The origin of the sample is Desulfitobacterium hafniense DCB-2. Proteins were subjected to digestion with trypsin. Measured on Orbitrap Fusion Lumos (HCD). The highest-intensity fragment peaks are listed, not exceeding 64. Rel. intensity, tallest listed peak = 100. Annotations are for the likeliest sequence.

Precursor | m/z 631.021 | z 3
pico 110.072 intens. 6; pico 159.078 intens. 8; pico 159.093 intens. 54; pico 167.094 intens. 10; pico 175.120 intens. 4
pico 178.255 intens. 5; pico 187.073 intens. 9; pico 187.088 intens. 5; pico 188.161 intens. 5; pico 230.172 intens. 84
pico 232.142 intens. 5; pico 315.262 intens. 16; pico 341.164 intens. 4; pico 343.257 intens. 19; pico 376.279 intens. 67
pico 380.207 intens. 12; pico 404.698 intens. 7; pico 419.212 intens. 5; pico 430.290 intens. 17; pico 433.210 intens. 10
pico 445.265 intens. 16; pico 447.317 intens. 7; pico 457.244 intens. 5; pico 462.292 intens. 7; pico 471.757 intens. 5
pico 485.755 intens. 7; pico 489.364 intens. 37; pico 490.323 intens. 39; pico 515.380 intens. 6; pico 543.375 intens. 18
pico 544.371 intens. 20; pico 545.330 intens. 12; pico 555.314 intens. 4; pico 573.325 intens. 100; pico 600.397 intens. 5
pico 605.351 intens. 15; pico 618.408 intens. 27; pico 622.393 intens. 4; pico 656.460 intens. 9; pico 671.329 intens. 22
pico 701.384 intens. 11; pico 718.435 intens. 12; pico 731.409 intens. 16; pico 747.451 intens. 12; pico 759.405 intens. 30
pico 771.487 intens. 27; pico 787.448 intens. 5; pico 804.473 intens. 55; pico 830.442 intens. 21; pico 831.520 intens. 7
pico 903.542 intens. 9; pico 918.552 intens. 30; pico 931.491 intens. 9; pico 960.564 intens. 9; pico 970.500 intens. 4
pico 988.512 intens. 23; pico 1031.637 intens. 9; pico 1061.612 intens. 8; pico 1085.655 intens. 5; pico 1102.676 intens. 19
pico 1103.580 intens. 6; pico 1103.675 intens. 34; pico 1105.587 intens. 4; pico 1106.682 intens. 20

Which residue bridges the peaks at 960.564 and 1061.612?
The spacing comes out at 101.048. That corresponds to threonine (T), residue mass 101.048.

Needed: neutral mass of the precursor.
First m/z − 1.00728, then × 3: 1890.041 Da.

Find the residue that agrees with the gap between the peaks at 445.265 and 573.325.
Gap 128.060: glutamine (Q), residue mass 128.059.

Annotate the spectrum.
159.078 = int GT | 159.093 = imm W | 187.073 = int GE | 230.172 = cleaved tag | 376.279 = y_1 | 445.265 = b_3 | 489.364 = y_2 | 545.330 = a_4 | 555.314 = b_4-H2O | 573.325 = b_4 | 600.397 = y_3-H2O | 618.408 = y_3 | 731.409 = a_5 | 747.451 = y_4 | 759.405 = b_5 | 787.448 = y_5-NH3 | 804.473 = y_5 | 830.442 = b_6 | 903.542 = y_6 | 931.491 = b_7 | 960.564 = y_7 | 970.500 = b_8-H2O | 988.512 = b_8 | 1061.612 = y_8

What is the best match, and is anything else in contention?
[TMT6plex]-GGTQWATGVGEELK[TMT6plex] [99%]

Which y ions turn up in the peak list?
y1, y2, y3, y4, y5, y6, y7 and y8.

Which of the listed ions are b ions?
b3, b4, b5, b6, b7 and b8.